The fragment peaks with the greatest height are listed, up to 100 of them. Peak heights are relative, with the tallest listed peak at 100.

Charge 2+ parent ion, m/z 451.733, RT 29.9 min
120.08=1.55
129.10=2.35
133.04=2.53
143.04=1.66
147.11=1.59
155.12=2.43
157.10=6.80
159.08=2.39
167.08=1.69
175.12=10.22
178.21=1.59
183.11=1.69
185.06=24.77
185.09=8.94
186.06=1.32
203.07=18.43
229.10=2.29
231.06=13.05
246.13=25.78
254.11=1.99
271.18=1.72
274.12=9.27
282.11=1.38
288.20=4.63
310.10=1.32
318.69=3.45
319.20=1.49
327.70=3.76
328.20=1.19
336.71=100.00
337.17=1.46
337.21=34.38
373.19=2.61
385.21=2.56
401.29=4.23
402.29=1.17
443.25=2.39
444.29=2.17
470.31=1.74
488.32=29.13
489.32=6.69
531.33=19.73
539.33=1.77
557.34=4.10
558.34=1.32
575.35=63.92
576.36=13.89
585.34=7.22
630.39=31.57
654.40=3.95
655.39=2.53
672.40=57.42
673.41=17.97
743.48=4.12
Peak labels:
* 575.35 = y5
* 246.13 = y2
* 576.36 = y5 isotope
* 231.06 = y4^2
* 175.12 = y1
* 157.10 = y1-H2O
* 288.20 = y5^2
* 557.34 = y5-H2O
Shortlist:
- DLVDDVAR | 0.60
- PTEDITAR | 0.10
More than one peptide fits the precursor and some of the fragments.
Observed mass: 901.451 Da

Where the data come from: Sample details: run type: standard; material: synthetic tryptic peptide pool. The instrument was Orbitrap Fusion ETD, and the fragmentation method was HCD. Fragment masses are of low resolution, good to about 0.5 m/z. Sample: chemically synthesised peptides.